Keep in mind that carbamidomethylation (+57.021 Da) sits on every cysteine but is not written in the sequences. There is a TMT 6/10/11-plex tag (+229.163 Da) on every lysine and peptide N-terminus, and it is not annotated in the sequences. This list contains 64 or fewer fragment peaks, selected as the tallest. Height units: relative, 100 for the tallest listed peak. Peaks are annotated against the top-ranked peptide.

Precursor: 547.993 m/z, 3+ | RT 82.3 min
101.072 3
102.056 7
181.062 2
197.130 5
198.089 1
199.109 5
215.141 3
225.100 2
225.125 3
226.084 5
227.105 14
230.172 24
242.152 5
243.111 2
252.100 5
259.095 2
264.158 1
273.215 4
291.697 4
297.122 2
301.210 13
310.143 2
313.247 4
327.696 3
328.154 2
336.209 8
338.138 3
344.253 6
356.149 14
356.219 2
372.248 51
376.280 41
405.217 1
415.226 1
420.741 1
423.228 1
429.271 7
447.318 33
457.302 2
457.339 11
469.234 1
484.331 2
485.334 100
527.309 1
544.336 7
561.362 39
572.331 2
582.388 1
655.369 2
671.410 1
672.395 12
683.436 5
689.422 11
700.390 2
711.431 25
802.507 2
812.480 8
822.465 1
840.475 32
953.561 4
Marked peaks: y1 +K 376.280; y2 +A 447.318; y3 +N 561.362; y4 +Q 689.422; y5 +L 802.507; b1 +A 301.210; b2 +A 372.248; b3 +L 485.334; b4 +P 582.388; b5 +E 711.431; b6 +E 840.475; b7 +L 953.561; y3-17 544.336; y4-18 671.410; y4-17 672.395; b6-18 822.465; a1 273.215; a2 344.253; a3 457.339; a5 683.436; a6 812.480; internal-PE-28 199.109; internal-PE 227.105; internal-LQ 242.152; internal-QN 243.111; internal-EE 259.095; internal-PEE-18 338.138; internal-PEE 356.149; internal-LPEE 469.234; immonium Q 101.072; immonium E 102.056; whole tag 230.172
Candidates:
  AALPEELQNAK	99%
Modified residues: only the fixed ones | Molecular formula: C67[13C]8H126N16[15N]2O22 | Bonds covered: 10 of 10 | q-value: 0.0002 | From protein: ATPase (Dhaf_3829, B8FRT5) | Precursor neutral mass: 1640.957 Da

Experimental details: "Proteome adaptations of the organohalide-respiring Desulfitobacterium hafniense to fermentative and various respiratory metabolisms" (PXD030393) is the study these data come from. Material from Desulfitobacterium hafniense DCB-2 was analysed. Sample conditions: strain: DCB-2; material: cells; extract: OFF-Gel peptide fraction; fraction: 02. Digestion was done with trypsin. Fragmentation by HCD; spectra measured on Orbitrap Fusion Lumos.